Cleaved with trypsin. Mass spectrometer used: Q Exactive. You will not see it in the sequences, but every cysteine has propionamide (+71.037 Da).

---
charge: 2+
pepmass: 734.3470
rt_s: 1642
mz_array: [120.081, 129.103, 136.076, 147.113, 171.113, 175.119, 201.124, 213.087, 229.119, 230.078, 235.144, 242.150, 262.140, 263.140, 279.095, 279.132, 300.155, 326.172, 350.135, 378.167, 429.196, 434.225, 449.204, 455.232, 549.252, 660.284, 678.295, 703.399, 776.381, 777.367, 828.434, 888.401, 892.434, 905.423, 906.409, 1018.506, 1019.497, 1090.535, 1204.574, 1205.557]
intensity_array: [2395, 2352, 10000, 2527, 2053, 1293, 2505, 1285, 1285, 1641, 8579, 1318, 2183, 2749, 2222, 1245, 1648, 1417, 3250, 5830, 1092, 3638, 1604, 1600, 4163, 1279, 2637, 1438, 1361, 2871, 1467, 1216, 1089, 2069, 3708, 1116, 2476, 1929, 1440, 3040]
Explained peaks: 136.08 (immonium Y); 235.14 (a2); 378.17 (b3); 549.25 (y5); 906.41 (y8); 434.23 (y4); 350.14 (YDA internal); 1205.56 (y11); 777.37 (y7); 263.14 (b2); 678.30 (y6); 147.11 (y1); 201.12 (EV-CO internal); 1019.50 (y9); 129.10 (y1-H2O); 1090.54 (y10); 300.16 (DAL internal); 449.20 (b4); 229.12 (EV internal); 660.28 (y6-H2O); 888.40 (y8-H2O); 429.20 (DALE internal)
Top candidate: VYDALEVEN[Deamidated]GTEK (firm)
Chemical formula: C63H98N14O26 | Calculated mass: 1466.6777 Da | Bond coverage: 9 of 12 | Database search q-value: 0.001 | Residues whose order the peaks leave open: V1-Y2, G10-E12